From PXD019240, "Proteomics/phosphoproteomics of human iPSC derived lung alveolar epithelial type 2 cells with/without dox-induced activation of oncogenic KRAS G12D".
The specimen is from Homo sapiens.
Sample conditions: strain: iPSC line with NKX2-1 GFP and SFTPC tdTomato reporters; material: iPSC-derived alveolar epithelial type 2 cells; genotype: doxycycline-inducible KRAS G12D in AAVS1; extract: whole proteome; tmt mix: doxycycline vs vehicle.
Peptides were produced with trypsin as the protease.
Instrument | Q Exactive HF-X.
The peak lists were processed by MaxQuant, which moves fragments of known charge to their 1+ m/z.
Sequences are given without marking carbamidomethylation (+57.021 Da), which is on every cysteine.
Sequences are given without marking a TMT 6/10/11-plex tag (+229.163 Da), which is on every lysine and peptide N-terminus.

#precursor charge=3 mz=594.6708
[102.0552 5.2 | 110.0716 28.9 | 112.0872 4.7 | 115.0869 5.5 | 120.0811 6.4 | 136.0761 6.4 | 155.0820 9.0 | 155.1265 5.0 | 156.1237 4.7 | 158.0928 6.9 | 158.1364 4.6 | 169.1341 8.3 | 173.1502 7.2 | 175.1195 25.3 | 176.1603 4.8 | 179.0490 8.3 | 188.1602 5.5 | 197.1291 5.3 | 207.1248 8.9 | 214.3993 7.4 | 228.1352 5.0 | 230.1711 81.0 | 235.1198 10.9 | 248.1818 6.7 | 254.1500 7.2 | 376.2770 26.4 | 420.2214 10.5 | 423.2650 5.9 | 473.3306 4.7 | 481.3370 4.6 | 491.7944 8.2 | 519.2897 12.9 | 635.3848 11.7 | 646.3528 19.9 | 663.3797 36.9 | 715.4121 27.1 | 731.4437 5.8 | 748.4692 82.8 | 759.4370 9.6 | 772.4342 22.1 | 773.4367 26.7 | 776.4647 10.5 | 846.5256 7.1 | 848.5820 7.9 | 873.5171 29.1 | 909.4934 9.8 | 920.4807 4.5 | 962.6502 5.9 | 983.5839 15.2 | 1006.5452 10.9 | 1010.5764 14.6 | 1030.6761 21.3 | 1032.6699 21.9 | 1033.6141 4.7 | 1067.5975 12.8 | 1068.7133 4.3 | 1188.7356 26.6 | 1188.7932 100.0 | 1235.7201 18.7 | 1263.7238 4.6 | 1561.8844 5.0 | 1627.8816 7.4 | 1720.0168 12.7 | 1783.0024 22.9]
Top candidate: RYNIPHGPVVGSTR
How sure: secure
Formula: C76[13C]4H129N24[15N]O21 | Monoisotopic mass: 1780.9899 Da | Precursor error: +0.4 ppm | Matched intensity: 52% | Backbone bonds with an ion: 8 of 13 | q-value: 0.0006 | Protein match: Emerin (EMD, P50402) | Residues: 18-31 | Measured neutral mass: 1780.991 Da | Order not shown by the fragments: R1-N3, P8-V9, G11-T13
Ion assignments: 110.07: immonium H, 112.09: immonium R-NH3, 136.08: immonium Y, 158.09: y1-NH3, 175.12: y1, 230.17: whole tag, 254.15: internal-GPV, 420.22: y4, 519.29: y5, 635.38: a3, 646.35: b3-NH3, 663.38: b3, 715.41: y7, 748.47: a4, 759.44: b4-NH3, 772.43: y8, 776.46: b4, 873.52: b5, 909.49: y9, 1006.55: y10, 1010.58: b6, 1067.60: b7, 1235.72: a9, 1263.72: b9